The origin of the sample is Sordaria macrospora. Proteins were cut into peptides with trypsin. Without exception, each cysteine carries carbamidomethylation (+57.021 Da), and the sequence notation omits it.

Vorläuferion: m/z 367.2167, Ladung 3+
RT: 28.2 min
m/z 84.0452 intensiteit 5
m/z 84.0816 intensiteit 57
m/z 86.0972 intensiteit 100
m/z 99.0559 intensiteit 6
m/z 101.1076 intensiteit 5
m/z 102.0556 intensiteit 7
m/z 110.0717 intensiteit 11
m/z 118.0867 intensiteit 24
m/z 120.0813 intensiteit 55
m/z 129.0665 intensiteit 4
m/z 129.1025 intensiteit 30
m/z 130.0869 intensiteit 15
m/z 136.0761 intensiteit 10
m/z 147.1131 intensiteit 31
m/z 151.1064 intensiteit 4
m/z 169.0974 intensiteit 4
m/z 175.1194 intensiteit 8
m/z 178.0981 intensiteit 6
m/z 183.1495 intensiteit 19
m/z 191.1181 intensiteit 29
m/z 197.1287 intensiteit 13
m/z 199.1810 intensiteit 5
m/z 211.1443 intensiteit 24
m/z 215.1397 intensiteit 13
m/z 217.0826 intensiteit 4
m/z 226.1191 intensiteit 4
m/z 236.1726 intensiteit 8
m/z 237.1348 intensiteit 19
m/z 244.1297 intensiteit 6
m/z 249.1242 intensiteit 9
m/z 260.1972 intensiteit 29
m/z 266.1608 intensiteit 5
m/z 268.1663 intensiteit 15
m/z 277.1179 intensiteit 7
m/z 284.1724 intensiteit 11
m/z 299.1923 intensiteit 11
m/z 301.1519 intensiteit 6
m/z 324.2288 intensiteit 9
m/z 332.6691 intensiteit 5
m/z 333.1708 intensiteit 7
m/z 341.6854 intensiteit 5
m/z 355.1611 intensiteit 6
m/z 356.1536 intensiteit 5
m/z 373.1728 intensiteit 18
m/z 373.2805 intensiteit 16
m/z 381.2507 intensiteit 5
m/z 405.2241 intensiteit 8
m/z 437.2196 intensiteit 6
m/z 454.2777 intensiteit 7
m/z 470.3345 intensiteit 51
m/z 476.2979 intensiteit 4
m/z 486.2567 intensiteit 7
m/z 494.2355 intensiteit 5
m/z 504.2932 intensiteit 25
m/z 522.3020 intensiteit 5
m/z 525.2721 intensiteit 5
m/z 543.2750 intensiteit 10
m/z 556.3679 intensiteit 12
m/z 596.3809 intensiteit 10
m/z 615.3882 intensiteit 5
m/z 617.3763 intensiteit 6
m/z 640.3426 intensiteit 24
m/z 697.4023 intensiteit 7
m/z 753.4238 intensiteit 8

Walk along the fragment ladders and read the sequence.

Precursor: m/z 367.2167; charge: 3+; neutral mass: 1098.628 Da.

y series, reading in from the C-terminus, initial value water plus a proton (19.018):
y1 147.1131: +128.0953 = K
y2 260.1972: +113.0841 = L/I
y3 373.2805: +113.0833 = L/I
y4 470.3345: +97.0540 = P
Delta mass, final y ion to intact peptide (MH+): 629.30 = a stretch that the mass alone does not identify

b ions: N-terminus first, starting mass one proton (1.007):
b2 244.1297: +243.1224 = a gap that could be D + K, or R + S
b3 373.1728: +129.0431 = E
b4 486.2567: +113.0839 = L/I
b5 543.2750: +57.0183 = G

Joining the ladders at b 543.2750 and y 470.3345: 87.03 = S

Partial sequence: {243.1224}ELGSPLLK. Each L may be isoleucine.

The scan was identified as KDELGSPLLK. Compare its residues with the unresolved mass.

The gap of 243.1224 is KD, calculated 243.122.
Whole peptide: calculated 1098.628 Da, measured 1098.628.

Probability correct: 99%
Peak labels: {"84.05": "immonium E-H2O", "84.08": "immonium K-NH3", "86.10": "immonium L/I", "101.11": "a1", "102.06": "immonium E", "129.10": "y1-H2O", "130.09": "y1-NH3", "147.11": "y1", "226.12": "b2-H2O", "244.13": "b2", "260.20": "y2", "324.23": "int(PLL)", "355.16": "b3-H2O", "373.17": "b3", "373.28": "y3", "470.33": "y4", "486.26": "b4", "525.27": "b5-H2O", "543.28": "b5", "596.38": "y6-H2O"}